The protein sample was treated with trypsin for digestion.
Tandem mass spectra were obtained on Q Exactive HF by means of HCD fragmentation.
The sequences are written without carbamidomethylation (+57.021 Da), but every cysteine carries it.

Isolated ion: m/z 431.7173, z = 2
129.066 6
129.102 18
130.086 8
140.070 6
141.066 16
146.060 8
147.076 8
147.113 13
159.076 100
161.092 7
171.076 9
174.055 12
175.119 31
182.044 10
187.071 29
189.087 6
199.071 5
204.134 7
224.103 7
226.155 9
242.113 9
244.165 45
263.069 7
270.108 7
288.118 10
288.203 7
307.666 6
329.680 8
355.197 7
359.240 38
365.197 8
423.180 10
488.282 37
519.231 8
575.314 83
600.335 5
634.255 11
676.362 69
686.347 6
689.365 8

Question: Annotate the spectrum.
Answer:
a2: 159.08
int(TS-CO): 161.09
int(TS-H2O): 171.08
y1: 175.12
b2: 187.07
int(TS): 189.09
b3-H2O: 270.11
b3: 288.12
y2: 288.20
y6-H2O^2: 329.68
y3: 359.24
y7-H2O^2: 365.20
y4: 488.28
y5: 575.31
y6: 676.36

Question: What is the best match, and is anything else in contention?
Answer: DATSEAIR (secure)

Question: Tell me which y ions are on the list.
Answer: y1, y2, y3, y4, y5 and y6.

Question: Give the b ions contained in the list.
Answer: b2 and b3.

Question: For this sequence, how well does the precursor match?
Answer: +1.0 ppm, based on a calculated m/z of 431.7169.

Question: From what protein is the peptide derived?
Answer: Tryptophan synthase beta chain 1, chloroplastic (TSB1, P14671, Arabidopsis thaliana), residues 246 to 253; it is shared, with other genes numbering 7.